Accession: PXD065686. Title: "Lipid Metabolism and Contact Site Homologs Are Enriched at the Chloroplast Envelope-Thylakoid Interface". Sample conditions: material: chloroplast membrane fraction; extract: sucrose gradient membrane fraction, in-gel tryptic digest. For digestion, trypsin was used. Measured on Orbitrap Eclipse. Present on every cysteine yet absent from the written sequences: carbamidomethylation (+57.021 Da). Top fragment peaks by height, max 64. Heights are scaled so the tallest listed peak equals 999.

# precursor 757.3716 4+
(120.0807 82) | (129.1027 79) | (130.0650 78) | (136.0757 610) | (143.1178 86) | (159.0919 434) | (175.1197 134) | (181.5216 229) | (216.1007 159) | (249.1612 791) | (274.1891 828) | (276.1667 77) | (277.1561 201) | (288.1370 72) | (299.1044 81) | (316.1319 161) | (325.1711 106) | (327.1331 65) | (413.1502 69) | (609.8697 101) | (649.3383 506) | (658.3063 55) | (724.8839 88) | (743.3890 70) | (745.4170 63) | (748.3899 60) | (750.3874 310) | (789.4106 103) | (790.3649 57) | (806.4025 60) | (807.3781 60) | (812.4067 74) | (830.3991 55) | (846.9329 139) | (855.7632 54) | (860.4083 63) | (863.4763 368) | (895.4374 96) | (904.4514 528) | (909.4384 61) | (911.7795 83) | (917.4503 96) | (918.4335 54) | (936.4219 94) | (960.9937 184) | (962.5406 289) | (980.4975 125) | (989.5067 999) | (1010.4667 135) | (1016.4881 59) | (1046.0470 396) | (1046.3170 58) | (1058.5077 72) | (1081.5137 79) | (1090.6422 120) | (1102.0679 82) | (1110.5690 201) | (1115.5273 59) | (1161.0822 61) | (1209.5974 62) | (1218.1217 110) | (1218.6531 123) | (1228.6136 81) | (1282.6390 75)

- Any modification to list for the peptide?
  No.

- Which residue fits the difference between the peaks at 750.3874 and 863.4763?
  Gap: 113.0889 | Match: leucine or isoleucine (L/I) | Residue mass: 113.0841

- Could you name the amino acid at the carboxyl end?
  R = arginine.

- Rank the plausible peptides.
  YLWENTEIGIDDEDDKKVLTPYDVR
P(correct): 0.99

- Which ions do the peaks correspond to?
  Y immonium = 136.0757, W immonium = 159.0919, y1 = 175.1197, int(NT) = 216.1007, a2 = 249.1612, y2 = 274.1891, b2 = 277.1561, int(WE-CO) = 288.1370, int(WE) = 316.1319, y5++ = 325.1711, y10++ = 609.8697, y5 = 649.3383, y12++ = 724.8839, y6 = 750.3874, y13++ = 789.4106, b6-NH3 = 790.3649, b6 = 807.3781, y21+++ = 812.4067, y14++ = 846.9329, y7 = 863.4763, y15-H2O++ = 895.4374, y15++ = 904.4514, y23+++ = 917.4503, b23+++ = 918.4335, b7 = 936.4219, y16++ = 960.9937, y8 = 962.5406, y17-H2O++ = 980.4975, y17++ = 989.5067, y18++ = 1046.0470, y9 = 1090.6422, y19-NH3++ = 1102.0679, y19++ = 1110.5690, y20++ = 1161.0822, y21-NH3++ = 1209.5974, y21++ = 1218.1217, y22++ = 1282.6390

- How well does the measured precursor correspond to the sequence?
  +0.5 ppm, based on a calculated m/z of 757.3712.

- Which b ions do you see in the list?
  b2, b6, b7 and b23.

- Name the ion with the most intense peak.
  The identity of the m/z 989.5067 peak is y17++: the last 17 residues (GIDDEDDKKVLTPYDVR), charge 2+.

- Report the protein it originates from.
  Protein TRIGALACTOSYLDIACYLGLYCEROL 4, chloroplastic (KIW84_046252, A0A9D5AVA2, Pisum sativum), residues 261 to 285.